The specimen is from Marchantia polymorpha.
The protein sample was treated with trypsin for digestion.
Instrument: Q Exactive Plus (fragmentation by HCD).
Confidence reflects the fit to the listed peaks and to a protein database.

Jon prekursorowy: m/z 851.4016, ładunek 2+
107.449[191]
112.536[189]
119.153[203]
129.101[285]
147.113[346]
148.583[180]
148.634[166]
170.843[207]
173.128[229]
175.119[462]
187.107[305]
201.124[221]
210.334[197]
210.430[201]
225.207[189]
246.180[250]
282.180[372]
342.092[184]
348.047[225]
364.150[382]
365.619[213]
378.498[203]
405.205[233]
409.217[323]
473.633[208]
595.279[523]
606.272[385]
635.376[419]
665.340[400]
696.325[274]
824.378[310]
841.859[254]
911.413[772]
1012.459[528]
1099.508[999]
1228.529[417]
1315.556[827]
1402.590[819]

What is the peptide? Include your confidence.
VSLSSESTSQTGESFR (0.99)

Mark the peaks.
173.128 = internal-SL-CO; 175.119 = y1; 187.107 = b2; 201.124 = internal-SL; 282.180 = b3-H2O; 364.150 = internal-ESF; 409.217 = y3; 595.279 = y5; 696.325 = y6; 824.378 = y7; 911.413 = y8; 1012.459 = y9; 1099.508 = y10; 1228.529 = y11; 1315.556 = y12; 1402.590 = y13

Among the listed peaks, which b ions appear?
b2.